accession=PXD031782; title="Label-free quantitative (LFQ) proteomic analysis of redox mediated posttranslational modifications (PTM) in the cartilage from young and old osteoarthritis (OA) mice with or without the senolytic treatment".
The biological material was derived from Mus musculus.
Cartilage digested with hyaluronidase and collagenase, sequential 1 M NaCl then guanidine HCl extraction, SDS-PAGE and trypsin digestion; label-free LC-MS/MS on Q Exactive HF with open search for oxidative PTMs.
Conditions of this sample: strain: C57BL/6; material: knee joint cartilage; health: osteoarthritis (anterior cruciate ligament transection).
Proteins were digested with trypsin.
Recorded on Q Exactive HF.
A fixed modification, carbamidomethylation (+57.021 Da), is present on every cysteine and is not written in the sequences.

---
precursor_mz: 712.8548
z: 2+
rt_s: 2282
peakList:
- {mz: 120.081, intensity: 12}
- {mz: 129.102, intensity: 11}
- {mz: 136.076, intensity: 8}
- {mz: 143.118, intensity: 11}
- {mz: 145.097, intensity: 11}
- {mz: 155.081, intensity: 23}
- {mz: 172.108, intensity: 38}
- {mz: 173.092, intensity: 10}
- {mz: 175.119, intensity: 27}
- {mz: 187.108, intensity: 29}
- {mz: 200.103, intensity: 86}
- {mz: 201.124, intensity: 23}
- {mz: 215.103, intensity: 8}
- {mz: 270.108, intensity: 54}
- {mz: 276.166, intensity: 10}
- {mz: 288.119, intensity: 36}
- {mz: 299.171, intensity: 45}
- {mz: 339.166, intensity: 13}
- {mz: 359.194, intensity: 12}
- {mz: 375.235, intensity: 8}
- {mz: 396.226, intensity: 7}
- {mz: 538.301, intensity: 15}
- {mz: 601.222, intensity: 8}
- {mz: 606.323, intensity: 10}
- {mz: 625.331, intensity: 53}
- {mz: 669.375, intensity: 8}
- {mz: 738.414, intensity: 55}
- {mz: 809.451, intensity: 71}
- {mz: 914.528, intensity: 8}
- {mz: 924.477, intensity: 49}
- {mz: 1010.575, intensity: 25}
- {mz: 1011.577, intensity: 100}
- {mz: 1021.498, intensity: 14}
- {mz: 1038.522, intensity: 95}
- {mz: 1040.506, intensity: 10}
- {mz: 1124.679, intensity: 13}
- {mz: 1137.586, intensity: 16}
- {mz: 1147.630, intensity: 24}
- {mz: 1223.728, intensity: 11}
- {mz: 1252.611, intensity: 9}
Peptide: ATDVNDALSYVTR (0.99)
Elemental formula: C60H97N17O23; Mass error: +0.5 ppm; Explained intensity: 59%; Backbone bonds with an ion: 11 of 12; Source protein: Collagen alpha-1(VI) chain (Col6a1, Q04857); Residues: 910-922; Taxon: Mus musculus
What each peak is: 175.12: y1; 276.17: y2; 375.24: y3; 538.30: y4; 625.33: y5; 738.41: y6; 809.45: y7; 924.48: y8; 1038.52: y9; 1137.59: y10; 1252.61: y11; 173.09: b2; 288.12: b3; 396.23: y7-H2O^2+; 1021.50: y9-NH3; 155.08: b2-H2O; 270.11: b3-H2O; 145.10: a2; 187.11: internal DV-CO; 201.12: internal LS; 215.10: internal DV; 136.08: imm(Y)